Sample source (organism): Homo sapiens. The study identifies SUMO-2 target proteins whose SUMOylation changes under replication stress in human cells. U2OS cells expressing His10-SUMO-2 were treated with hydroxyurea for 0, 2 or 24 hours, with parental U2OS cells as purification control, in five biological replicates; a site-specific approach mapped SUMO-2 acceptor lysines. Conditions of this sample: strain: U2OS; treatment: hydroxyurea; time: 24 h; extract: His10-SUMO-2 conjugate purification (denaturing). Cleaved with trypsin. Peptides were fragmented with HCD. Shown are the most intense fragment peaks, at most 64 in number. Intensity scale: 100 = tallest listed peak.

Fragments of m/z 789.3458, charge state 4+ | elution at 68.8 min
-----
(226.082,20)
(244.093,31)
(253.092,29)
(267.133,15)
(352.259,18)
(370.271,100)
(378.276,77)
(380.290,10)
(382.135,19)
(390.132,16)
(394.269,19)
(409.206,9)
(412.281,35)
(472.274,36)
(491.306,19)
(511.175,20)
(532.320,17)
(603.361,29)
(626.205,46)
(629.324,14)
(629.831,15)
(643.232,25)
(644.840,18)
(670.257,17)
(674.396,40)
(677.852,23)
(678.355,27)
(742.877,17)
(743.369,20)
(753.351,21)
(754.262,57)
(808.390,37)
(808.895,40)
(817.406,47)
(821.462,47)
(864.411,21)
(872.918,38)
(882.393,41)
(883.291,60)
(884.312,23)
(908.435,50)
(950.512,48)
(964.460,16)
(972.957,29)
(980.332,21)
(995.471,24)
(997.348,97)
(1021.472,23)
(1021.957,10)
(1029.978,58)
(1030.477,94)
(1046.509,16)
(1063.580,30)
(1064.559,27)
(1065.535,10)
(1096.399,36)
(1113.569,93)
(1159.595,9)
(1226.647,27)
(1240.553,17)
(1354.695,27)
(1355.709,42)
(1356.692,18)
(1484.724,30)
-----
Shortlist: {"DHEEDQENVNEAEMEEIYEFAATQRK": "firm, 99%"}
Organism: Homo sapiens | Residues the ladder does not order: D1-H2, T23-K26
Fragment annotation:
| m/z | ion |
|---|---|
| 997.348 | b8 |
| 1030.477 | y17²⁺ 13C |
| 1113.569 | y9 |
| 883.291 | b7 |
| 1029.978 | y17²⁺ |
| 754.262 | b6 |
| 908.435 | y15²⁺ |
| 950.512 | y8 |
| 821.462 | y7 |
| 626.205 | b5 |
| 1355.709 | y11 |
| 808.895 | y13²⁺ 13C |
| 674.396 | y6 |
| 872.918 | y14²⁺ |
| 808.390 | y13²⁺ |
| 1096.399 | b9 |
| 244.093 | int DQ |
| 1484.724 | y12 |
| 253.092 | b2 |
| 603.361 | y5 |
| 972.957 | y16²⁺ |
| 678.355 | y11²⁺ |
| 1226.647 | y10 |
| 1021.472 | y17-NH3²⁺ |
| 980.332 | b8-NH3 |
| 864.411 | y14-NH3²⁺ |
| 511.175 | b4 |
| 382.135 | b3 |
| 532.320 | y4 |
| 742.877 | y12²⁺ |
| 670.257 | b11²⁺ |
| 390.132 | int EME |